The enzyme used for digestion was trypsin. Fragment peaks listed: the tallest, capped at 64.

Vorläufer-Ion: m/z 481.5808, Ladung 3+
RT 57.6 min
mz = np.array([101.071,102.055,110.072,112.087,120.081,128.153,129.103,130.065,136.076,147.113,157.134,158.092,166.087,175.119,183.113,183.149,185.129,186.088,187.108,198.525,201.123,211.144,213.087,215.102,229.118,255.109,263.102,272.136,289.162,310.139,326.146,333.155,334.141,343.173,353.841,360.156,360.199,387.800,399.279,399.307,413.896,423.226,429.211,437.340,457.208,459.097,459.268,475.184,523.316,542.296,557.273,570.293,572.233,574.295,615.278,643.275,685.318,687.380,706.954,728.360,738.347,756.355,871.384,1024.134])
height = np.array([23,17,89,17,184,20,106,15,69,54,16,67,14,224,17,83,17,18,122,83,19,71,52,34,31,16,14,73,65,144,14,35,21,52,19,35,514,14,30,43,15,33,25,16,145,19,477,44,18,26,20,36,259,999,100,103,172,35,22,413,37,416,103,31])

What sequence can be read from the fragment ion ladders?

With a charge of 3+, the precursor at m/z 481.5808 amounts to 1441.721 Da as a neutral molecule.

y ladder as read from the C-terminus, with water plus a proton (19.018) as the base:
y1 175.119: +156.101 = R
y2 289.162: +114.043 = N
y3 360.199: +71.037 = A
y4 459.268: +99.069 = V
y5 574.295: +115.027 = D
y6 687.380: +113.085 = L/I
Between the last y ion and the whole peptide (MH+): 755.35 = residues not identified by this step

b-ion series, N-terminus onward, starting at 1.007 (a proton):
b2 211.144: +210.137 = tentatively L/I + P, order unknown
b4 423.226: +212.082 = tentatively D + P, order unknown
b5 570.293: +147.067 = F
b6 685.318: +115.025 = D
b7 756.355: +71.037 = A

These singly charged ions give only part of the sequence: {210.137}{212.082}FDALDVANR. L = Leu or Ile.

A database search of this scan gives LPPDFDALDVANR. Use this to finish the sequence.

LP accounts for the 210.137 gap (calc. 210.137).
PD accounts for the 212.082 gap (calc. 212.080).
The peptide's calculated mass is 1441.720 Da.

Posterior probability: 0.99
Ion assignments: 574.295 is y5; 360.199 is y3; 459.268 is y4; 756.355 is b7; 728.360 is a7; 572.233 is internal-PPDFD; 175.119 is y1; 120.081 is imm(F); 685.318 is b6; 457.208 is internal-PPDF; 310.139 is internal-PPD; 187.108 is internal-DV-CO; 643.275 is internal-PPDFDA; 183.149 is a2; 272.136 is y2-NH3; 211.144 is b2; 158.092 is y1-NH3; 289.162 is y2; 213.087 is internal-PD; 343.173 is y3-NH3; 475.184 is internal-PDFD; 738.347 is b7-H2O; 570.293 is b5; 687.380 is y6; 360.156 is internal-PDF; 215.102 is internal-DV; 423.226 is b4; 229.118 is internal-LD; 542.296 is a5; 334.141 is internal-FDA; 557.273 is y5-NH3; 201.123 is internal-LD-CO; 186.088 is internal-AN; 112.087 is imm(R-NH3); 185.129 is internal-AL; 157.134 is internal-AL-CO; 263.102 is internal-DF